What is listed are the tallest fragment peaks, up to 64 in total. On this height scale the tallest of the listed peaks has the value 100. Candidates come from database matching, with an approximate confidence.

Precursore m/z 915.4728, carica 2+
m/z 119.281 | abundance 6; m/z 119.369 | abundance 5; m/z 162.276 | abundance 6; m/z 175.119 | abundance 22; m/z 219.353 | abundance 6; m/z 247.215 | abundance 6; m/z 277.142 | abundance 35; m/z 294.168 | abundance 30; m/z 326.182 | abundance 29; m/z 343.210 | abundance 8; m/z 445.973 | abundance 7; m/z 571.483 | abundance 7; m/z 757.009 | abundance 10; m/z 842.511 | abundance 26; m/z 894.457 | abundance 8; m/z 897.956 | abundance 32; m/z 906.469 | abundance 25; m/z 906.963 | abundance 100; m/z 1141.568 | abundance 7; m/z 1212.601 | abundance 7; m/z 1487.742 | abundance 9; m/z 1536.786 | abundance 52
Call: HRGPGLASGQLYSYPAR
Chance of being right: 90%
Molecular formula: C81H124N26O23
Monoisotopic mass: 1828.9333 Da
Error: -1.2 ppm
Protein's organism: Homo sapiens
Precursor neutral mass: 1828.931 Da
Order not fixed by the main ion series: H1-R2, G3-L6, S8-Y14, P15-A16
Interpreted peaks:
| m/z | ion |
|---|---|
| 175.12 | y(1) |
| 277.14 | b(2)-NH3 |
| 294.17 | b(2) |
| 326.18 | y(3)-NH3 |
| 343.21 | y(3) |
| 906.47 | precursor-H2O++ |
| 906.96 | precursor-NH3++ |
| 1141.57 | y(10) |
| 1212.60 | y(11) |
| 1487.74 | b(14) |
| 1536.79 | y(15) |

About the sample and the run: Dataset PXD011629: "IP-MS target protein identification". Conditions of this sample: material: SDS-PAGE gel band of immunoprecipitate; treatment: immunoprecipitation with monoclonal antibody; extract: antibody pull-down, in-gel digest. The peptides come from proteins digested with trypsin. Tandem mass spectra were obtained by HCD.